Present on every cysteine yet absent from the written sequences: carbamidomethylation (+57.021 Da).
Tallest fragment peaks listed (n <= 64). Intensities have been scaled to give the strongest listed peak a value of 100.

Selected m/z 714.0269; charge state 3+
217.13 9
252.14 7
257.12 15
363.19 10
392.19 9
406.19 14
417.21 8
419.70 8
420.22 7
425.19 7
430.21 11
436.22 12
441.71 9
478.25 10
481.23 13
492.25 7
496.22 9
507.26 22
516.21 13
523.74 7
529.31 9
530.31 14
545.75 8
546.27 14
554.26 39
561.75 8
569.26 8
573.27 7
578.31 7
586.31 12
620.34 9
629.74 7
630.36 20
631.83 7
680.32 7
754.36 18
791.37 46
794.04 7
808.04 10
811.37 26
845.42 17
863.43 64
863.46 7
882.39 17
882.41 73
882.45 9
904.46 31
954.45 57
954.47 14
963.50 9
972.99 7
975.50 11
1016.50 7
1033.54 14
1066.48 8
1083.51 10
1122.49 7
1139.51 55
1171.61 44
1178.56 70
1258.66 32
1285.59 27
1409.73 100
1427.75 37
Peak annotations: [(863.43, "y_8"), (1033.54, "y_10 +AV"), (811.37, "b_8"), (406.19, "b_8(2+)"), (882.41, "b_9 +A"), (441.71, "b_9(2+)"), (554.26, "b_11(2+) +PQ"), (1178.56, "b_12 +A"), (845.42, "y_8-H2O"), (1016.50, "y_10-NH3"), (975.50, "y_19-H2O(2+)"), (481.23, "b_10-H2O(2+)"), (545.75, "b_11-NH3(2+)"), (430.21, "internal VAQM")]
Assignment: DGVRGPNDAPQAVGTEVAQMK (prob. 0.90)
Calculated mass: 2139.0379 Da
Mass error: +9.8 ppm
Intensity explained: 31%
Bonds covered: 5 of 20
Protein match: Cell division protein FtsN (ftsN, B8GX61)
Residues: 55-75
Measured neutral mass: 2139.059 Da
Likely interfering peptide: AAFGQAEYDITDK (2+, m/z 714.84): y_3 363.19, b_6 546.27, y_6 754.36, y_8 954.45, b_10 1066.48

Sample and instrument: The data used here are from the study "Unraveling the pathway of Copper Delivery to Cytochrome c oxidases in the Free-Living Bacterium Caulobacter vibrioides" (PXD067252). Sampled organism(s): Caulobacter vibrioides NA1000. The sample: strain: NA1000; material: whole cells. The digesting enzyme was trypsin. These spectra were measured on timsTOF Pro.